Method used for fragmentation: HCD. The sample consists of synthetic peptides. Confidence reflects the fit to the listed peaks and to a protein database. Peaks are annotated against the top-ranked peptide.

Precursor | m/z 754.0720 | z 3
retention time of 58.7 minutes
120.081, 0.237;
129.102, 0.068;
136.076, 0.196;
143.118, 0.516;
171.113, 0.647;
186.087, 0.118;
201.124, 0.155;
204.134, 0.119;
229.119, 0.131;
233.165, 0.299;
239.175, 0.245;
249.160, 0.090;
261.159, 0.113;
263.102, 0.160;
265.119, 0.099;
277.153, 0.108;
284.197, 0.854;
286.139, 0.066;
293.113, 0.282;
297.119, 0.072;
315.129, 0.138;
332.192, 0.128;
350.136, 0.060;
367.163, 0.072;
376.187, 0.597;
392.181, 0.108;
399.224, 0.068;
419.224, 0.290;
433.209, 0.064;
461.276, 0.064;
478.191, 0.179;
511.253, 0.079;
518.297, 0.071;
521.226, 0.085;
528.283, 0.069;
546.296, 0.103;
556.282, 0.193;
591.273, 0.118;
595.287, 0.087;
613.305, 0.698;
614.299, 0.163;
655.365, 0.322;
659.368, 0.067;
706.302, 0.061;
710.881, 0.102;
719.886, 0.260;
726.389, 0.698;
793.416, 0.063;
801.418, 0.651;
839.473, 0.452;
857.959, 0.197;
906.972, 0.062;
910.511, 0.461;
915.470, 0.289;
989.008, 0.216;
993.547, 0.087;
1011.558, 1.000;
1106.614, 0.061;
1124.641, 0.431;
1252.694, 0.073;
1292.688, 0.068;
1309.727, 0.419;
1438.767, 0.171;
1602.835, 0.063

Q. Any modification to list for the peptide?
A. No, none to report.

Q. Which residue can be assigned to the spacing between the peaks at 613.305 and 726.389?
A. That is a gap of 113.084, so it matches leucine or isoleucine (L/I) (residue mass 113.084).

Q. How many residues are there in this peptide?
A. A total of 22 residues.

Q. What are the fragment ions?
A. 1011.56 y11, 284.20 b3, 613.31 y7, 726.39 y8, 801.42 y16++, 171.11 b2, 376.19 internal LFD, 143.12 a2, 910.51 y10, 839.47 y9, 1124.64 y12, 1309.73 y14, 655.37 y14++, 233.17 internal LF-CO, 419.22 y5, 915.47 y18++, 293.11 internal YE, 719.89 y15++, 120.08 imm(F), 989.01 y19++, 857.96 y17++, 136.08 imm(Y), 556.28 y6, 478.19 internal YEGQ, 1438.77 y15, 263.10 internal FD, 201.12 internal DI-CO, 315.13 internal EGQ, 229.12 internal DI, 332.19 y4, 204.13 y2, 186.09 internal GQ, 261.16 internal LF, 277.15 internal IY, 392.18 internal DIY, 546.30 b5, 710.88 y15-H2O++, 265.12 internal YE-CO, 249.16 internal IY-CO, 993.55 y11-H2O, 521.23 internal DIYE, 1252.69 y13, 297.12 internal EGQ-H2O, 518.30 a5, 528.28 b5-H2O, 1292.69 y14-NH3, 129.10 y1-H2O, 350.14 internal YEG

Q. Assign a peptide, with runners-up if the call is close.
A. GLLFDIYEGQITAILGHSGAGK
Confidence: very strong, 99%